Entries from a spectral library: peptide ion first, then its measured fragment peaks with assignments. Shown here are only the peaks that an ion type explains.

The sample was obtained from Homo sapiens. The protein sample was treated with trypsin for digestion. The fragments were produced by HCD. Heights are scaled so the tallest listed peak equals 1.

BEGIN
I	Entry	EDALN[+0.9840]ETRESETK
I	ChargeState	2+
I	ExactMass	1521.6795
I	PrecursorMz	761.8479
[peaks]
129.102:0.16 <y1-18>
130.086:0.12 <y1-17>
147.113:0.23 <y1>
227.066:0.07 <b2-18>
230.150:0.10 <y2-18>
245.077:0.25 <b2>
248.160:0.63 <y2>
298.103:0.14 <b3-18>
316.114:0.41 <b3>
359.193:0.07 <y3-18>
464.235:0.11 <y4>
490.238:0.06 <y8(2+)>
604.294:0.17 <y10(2+)>
639.812:0.79 <y11(2+)>
697.325:0.16 <y12(2+)>
749.378:0.08 <y6>
752.841:1.00 <parent-18(2+)>
850.426:0.21 <y7>
979.468:0.30 <y8>
1031.462:0.14 <a9>
1059.459:0.11 <b9>
1076.483:0.09 <y9-18>
1077.475:0.10 <y9-17>
1094.495:0.71 <y9>
1146.490:0.10 <b10>
1207.578:0.23 <y10>
1247.536:0.12 <a11>
1257.522:0.18 <b11-18>
1275.531:0.59 <b11>
1278.616:0.09 <y11>
1358.568:0.10 <b12-18>
1376.579:0.15 <b12>
END
Estimated probability: 99%

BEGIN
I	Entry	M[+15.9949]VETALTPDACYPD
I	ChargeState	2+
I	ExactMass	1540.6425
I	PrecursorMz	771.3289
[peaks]
136.076:0.28 <immonium Y>
159.076:0.06 <internal DA-28>
187.071:0.07 <internal DA>
213.087:0.05 <y2-18>
219.116:0.06 <a2>
231.098:1.00 <y2>
284.124:0.07 <internal PDA>
376.153:0.08 <b3>
387.133:0.09 <internal PDAC>
394.161:0.08 <y3>
477.201:0.06 <b4>
530.227:0.09 <b5-18>
548.238:0.08 <b5>
550.196:0.12 <y5-18>
661.321:0.10 <b6>
744.360:0.11 <b7-18>
762.371:0.23 <b7>
780.284:0.05 <y7>
END
Estimated probability: 99%